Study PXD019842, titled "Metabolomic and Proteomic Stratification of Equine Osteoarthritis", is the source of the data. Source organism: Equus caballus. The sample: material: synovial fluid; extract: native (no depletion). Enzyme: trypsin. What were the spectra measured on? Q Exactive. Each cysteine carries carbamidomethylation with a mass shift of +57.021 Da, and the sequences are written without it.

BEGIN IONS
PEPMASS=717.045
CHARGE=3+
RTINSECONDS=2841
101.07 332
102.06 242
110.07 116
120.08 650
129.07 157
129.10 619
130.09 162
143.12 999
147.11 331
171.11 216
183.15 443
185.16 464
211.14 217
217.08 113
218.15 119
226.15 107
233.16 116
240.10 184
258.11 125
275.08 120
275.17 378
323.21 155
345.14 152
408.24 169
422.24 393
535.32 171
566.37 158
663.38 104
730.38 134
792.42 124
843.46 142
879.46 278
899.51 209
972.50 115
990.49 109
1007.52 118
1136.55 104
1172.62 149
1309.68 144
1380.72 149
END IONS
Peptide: GLPIKEDFLEQSEQLFGAK
Chance of being right: 0.99
Bond coverage: 11 of 18
From protein: Serpin family F member 2 (SERPINF2, A0A9L0TER8)
Residues: 235-253
Precursor neutral mass: 2148.113 Da
Fragment matches:
Imm-Q: 101.07
Imm-E: 102.06
Imm-F: 120.08
internal GA: 129.07
y1-18: 129.10
y1-17: 130.09
a2: 143.12
y1: 147.11
b2: 171.11
internal LP-28: 183.15
internal LP: 211.14
internal SE: 217.08
y2: 218.15
internal EQ-18: 240.10
internal EQ: 258.11
y3: 275.17
internal EQS: 345.14
y4: 422.24
y5: 535.32
y6: 663.38
internal PIKEDF: 730.38
y7: 792.42
y8: 879.46
y9-17: 990.49
y9: 1007.52
y10: 1136.55